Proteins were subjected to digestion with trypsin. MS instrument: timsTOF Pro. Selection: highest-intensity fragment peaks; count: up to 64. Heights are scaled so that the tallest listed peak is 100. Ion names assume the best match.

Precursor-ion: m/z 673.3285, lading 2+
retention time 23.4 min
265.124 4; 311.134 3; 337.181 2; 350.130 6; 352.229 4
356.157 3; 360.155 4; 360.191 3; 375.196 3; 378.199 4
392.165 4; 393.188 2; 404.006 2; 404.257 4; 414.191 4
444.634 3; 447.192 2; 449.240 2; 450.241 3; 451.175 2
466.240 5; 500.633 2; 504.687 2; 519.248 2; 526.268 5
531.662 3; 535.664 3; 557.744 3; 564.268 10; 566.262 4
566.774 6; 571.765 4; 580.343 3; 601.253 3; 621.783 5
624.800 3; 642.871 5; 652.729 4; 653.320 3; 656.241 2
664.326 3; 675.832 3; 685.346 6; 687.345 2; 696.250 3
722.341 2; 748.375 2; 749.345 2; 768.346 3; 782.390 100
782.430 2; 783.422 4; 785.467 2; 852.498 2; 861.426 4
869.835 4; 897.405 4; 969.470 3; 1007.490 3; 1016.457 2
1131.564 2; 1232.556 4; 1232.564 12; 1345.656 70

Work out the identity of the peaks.
350.130: int. YAD; 360.191: b3-H2O+; 378.199: b3+; 449.240: b4+; 526.268: b9++; 557.744: y9-NH3++; 564.268: b5+; 566.262: y9++; 664.326: p-H2O++; 685.346: y5+; 782.390: y6+; 897.405: y7+; 1232.564: y10+

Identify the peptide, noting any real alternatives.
{"ITYADPPHRFE": "99%"}

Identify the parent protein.
Cysteine desulfurase (CCNA_01936, A0A0H3CAQ0), residues 266 to 276.

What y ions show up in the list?
y5, y6, y7, y9 and y10.

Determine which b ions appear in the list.
b3, b4, b5 and b9.

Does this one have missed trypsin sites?
1 (after R9).